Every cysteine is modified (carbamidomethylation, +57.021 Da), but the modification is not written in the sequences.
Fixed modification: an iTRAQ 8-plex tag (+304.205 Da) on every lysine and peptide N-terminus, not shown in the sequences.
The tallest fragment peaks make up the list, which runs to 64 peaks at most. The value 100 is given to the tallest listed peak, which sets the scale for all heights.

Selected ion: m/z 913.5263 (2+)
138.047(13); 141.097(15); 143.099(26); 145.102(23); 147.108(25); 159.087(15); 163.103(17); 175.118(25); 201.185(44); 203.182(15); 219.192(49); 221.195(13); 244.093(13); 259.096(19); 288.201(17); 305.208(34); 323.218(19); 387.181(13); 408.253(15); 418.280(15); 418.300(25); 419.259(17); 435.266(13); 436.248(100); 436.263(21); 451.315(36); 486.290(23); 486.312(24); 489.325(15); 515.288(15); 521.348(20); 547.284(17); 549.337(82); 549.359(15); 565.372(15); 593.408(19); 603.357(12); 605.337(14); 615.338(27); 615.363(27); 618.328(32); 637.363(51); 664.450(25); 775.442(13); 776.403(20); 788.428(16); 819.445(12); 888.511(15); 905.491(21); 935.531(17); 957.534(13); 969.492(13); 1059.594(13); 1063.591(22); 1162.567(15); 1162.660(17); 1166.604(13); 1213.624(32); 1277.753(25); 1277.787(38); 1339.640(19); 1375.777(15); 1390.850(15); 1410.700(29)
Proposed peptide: MLPFAAQVAAAK
Posterior probability: 0.99
Mods: only the fixed ones
Molecular formula: C70[13C]14H140N20[15N]2O20S
Theoretical neutral mass: 1825.0745 Da
Explained intensity: 25%
Bond coverage: 6 of 11
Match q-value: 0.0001
Measured neutral mass: 1825.038 Da
Order not shown by the fragments: P3-A6
Peak labels:
* 436.248 = b_1
* 549.337 = b_2
* 451.315 = y_1
* 1277.753 = y_10
* 1063.591 = b_7
* 521.348 = a_2
* 935.531 = b_6
* 1162.660 = b_8
* 1375.777 = b_11
* 1390.850 = y_11
* 775.442 = b_4-H2O

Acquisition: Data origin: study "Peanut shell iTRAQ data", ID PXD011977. Biological source: Arachis hypogaea. Conditions of this sample: run type: fraction series; material: shell; extract: high-pH reversed-phase peptide fraction; itraq channels: mixed treatment conditions. The protease here was trypsin. Data were collected on TripleTOF 5600.